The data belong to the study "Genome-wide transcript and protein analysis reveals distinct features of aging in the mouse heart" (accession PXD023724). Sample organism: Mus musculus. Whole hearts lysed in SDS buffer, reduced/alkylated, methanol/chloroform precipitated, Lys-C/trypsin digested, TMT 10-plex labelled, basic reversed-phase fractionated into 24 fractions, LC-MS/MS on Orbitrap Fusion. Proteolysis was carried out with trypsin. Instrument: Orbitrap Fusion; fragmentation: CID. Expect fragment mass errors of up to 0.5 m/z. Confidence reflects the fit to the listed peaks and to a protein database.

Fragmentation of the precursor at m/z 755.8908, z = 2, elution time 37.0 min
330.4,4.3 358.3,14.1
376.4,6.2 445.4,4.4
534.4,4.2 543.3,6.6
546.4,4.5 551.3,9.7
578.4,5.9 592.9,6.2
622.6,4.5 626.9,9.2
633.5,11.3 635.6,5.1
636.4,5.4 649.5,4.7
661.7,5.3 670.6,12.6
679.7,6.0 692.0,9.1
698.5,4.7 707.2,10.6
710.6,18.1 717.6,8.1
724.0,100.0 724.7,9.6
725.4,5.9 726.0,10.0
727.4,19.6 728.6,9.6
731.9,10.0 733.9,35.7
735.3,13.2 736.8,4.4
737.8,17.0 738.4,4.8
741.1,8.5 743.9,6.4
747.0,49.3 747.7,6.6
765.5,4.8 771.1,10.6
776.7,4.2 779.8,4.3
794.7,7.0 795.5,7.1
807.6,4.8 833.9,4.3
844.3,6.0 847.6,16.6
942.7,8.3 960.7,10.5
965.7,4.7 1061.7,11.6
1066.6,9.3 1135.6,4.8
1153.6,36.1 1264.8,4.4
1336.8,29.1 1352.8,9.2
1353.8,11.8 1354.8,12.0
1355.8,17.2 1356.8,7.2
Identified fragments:
y4	551.3
y6 +TL	765.5
y8 +SL	965.7
y9 +T	1066.6
y10 +S	1153.6
b1 +[TMT6plex]-Q	358.3
b2 +S	445.4
b3 +T	546.4
b4 +S	633.5
b6 +LT	847.6
b7 +L	960.7
b8 +T	1061.7
b10 +C[Carbamidomethyl]D	1336.8
y10-18	1135.6
b7-18	942.7
a1	330.4
precursor-18^2+	747.0
ID: [TMT6plex]-QSTSLTLTC[Carbamidomethyl]DR (99%)
PTMs: a TMT 6/10/11-plex tag on the N-terminus and carbamidomethylation on C9; Theoretical neutral mass: 1509.7660 Da; Precursor mass error: +0.7 ppm; Matched intensity: 32%; Bonds covered: 9 of 10; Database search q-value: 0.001; Source protein: Neutrophilic granule protein (Ngp, O08692); Protein positions: 107-117; Protein's organism: Mus musculus; Neutral mass: 1509.767 Da